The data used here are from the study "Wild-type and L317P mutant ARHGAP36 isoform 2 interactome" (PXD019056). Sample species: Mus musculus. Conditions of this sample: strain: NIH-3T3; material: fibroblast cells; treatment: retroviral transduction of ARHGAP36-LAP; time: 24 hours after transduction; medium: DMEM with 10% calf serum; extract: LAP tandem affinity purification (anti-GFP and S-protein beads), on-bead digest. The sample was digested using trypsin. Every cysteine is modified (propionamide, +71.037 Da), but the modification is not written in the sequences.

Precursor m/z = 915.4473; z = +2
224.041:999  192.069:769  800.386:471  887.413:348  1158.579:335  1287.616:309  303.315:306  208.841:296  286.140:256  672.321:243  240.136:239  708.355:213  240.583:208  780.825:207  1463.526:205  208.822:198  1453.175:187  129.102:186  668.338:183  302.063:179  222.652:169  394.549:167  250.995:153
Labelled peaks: 800.39 -> y7, 887.41 -> y8, 1158.58 -> y11, 1287.62 -> y12, 708.36 -> y13^2, 286.14 -> b3, 672.32 -> b6
Putative peptide: DAVEKESALSPGEDVQR [90%]
PTMs: none; Molecular formula: C75H124N22O31; Theoretical neutral mass: 1828.8803 Da; Error: -0.1 ppm; Explained intensity: 32%; Protein: Procollagen C-endopeptidase enhancer 1 (Pcolce, Q61398); Location: 275-291; Organism: Mus musculus; Neutral mass: 1828.880 Da